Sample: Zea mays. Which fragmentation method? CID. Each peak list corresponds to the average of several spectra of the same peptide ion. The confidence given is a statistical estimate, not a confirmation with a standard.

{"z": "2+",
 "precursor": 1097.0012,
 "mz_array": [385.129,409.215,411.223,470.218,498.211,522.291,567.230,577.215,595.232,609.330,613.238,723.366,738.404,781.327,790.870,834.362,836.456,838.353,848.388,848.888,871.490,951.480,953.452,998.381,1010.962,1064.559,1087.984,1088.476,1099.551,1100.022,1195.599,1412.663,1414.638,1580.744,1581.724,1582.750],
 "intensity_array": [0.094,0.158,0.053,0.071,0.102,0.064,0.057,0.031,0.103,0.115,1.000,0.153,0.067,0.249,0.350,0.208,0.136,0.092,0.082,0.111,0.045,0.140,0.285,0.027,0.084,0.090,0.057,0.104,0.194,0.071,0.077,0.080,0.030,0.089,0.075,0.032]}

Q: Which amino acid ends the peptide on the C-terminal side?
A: Arginine (R)

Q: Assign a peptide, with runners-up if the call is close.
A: GDDPLDPAGC(+57.02)MLDLNSIYAR, 99%

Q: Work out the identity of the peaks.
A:
m/z 409.215: y3 +YAR
m/z 522.291: y4 +I
m/z 609.330: y5 +S
m/z 723.366: y6 +N
m/z 836.456: y7 +L
m/z 951.480: y8 +D
m/z 1064.559: y9 +L
m/z 1195.599: y10 +M
m/z 1412.663: y12 +GC(+57.02)
m/z 1580.744: y14 +PA
m/z 790.870: y14^2+
m/z 848.388: y15^2+ +D
m/z 953.452: y17^2+ +PL
m/z 1010.962: y18^2+ +D
m/z 385.129: b4
m/z 498.211: b5 +L
m/z 613.238: b6 +D
m/z 781.327: b8 +PA
m/z 838.353: b9 +G
m/z 998.381: b10 +C(+57.02)
m/z 595.232: b6-H2O
m/z 470.218: a5
m/z 1087.984: precursor-H2O^2+
m/z 1088.476: precursor-NH3^2+
m/z 848.888: y15^2+ M+1
m/z 1581.724: y14 M+1
m/z 1582.750: y14 M+2

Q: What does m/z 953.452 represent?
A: Ion y17^2+ is the peak at m/z 953.452: the last 17 residues (PLDPAGCMLDLNSIYAR), charge 2+.

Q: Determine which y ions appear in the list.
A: y3, y4, y5, y6, y7, y8, y9, y10, y12, y14, y15, y17 and y18.

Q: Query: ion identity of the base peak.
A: m/z 613.238 is assigned as b6, that is, the first 6 residues (GDDPLD), charge 1+.